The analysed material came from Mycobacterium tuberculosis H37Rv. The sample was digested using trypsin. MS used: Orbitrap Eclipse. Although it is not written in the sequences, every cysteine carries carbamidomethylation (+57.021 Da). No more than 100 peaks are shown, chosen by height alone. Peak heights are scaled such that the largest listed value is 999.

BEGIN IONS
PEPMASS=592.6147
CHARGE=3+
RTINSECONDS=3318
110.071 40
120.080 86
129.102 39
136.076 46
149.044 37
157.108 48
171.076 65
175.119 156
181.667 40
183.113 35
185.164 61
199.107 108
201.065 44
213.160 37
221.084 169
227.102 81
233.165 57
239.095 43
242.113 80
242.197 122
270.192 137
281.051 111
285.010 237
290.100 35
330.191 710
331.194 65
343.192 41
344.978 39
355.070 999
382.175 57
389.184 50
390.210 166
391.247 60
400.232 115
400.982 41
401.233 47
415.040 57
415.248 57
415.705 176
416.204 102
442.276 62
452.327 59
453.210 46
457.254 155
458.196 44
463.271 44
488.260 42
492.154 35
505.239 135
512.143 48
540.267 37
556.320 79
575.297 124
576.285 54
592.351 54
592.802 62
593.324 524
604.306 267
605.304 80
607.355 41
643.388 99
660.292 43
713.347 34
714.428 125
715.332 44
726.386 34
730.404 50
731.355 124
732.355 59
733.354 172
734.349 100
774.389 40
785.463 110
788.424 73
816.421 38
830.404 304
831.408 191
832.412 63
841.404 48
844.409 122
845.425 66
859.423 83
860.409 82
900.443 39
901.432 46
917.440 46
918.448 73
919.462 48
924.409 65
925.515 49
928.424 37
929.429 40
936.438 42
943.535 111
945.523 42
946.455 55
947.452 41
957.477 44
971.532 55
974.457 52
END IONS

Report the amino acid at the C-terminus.
That is arginine (R).

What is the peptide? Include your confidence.
RLW[+31.9898]ENAGSPEVDTNR
Confidence: 0.90

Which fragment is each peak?
y_7+ = 830.40, y_5+ = 604.31, a_7+ = 831.41, y_7++ = 415.71, y_6+ = 733.35, y_3+ = 390.21, y_1+ = 175.12, b_2+ = 270.19, y_4+ = 505.24, b_5+ = 731.36, a_2+ = 242.20, y_7++ isotope = 416.20, b_7+ = 859.42, internal GSP = 242.11, y_5+ isotope = 605.30, a_8+ = 918.45, a_7+ isotope = 832.41, b_5+ isotope = 732.36, b_8+ = 946.46, y_9+ = 974.46, y_1-H2O+ = 157.11, b_7-H2O+ = 841.40, y_8+ = 917.44, y_6-H2O+ = 715.33, b_3+ = 488.26, b_8+ isotope = 947.45, b_8-NH3+ = 929.43, b_8-H2O+ = 928.42, b_5-H2O+ = 713.35

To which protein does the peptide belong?
3-oxoacyl-[acyl-carrier-protein] synthase 2 (kasB, P9WQD7), residues 92 to 106.

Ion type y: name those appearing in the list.
y1, y3, y4, y5, y6, y7, y8 and y9.